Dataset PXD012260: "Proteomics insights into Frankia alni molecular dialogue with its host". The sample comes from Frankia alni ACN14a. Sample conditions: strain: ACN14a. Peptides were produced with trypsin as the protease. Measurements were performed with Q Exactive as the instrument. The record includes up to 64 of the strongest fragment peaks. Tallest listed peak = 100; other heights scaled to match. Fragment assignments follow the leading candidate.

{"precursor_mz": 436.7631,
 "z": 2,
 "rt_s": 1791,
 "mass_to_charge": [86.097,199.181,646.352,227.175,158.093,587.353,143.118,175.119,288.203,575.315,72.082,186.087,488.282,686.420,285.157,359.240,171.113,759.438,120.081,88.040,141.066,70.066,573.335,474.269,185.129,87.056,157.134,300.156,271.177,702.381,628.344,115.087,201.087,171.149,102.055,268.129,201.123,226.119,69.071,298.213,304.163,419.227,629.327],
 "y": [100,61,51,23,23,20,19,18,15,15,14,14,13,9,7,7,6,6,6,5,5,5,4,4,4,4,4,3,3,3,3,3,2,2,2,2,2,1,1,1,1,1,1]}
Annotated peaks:
| m/z | ion |
|---|---|
| 86.097 | imm L/I |
| 199.181 | a2+ |
| 646.352 | y6+ |
| 227.175 | b2+ |
| 158.093 | y1-NH3+ |
| 175.119 | y1+ |
| 288.203 | y2+ |
| 575.315 | y5+ |
| 488.282 | y4+ |
| 759.438 | y7+ |
| 185.129 | int LA |
| 157.134 | int LA-CO |
| 271.177 | y2-NH3+ |
| 628.344 | y6-H2O+ |
| 201.087 | int AE |
| 102.055 | imm E |
| 298.213 | b3+ |
| 629.327 | y6-NH3+ |
ID: ILASAELR (very high)
Modifications: none; Elemental formula: C38H69N11O12; Mass error: -1.2 ppm; Explained intensity: 70%; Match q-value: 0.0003; Protein: Methyltransferase (FRAAL0399, Q0RTM4); Protein positions: 168-175; Organism: Frankia alni
Looks chimeric with: GIEVAVER [z=2] - b2+ 171.113, b3+ 300.156, y2+ 304.163, y4+ 474.269, y5+ 573.335, y6+ 702.381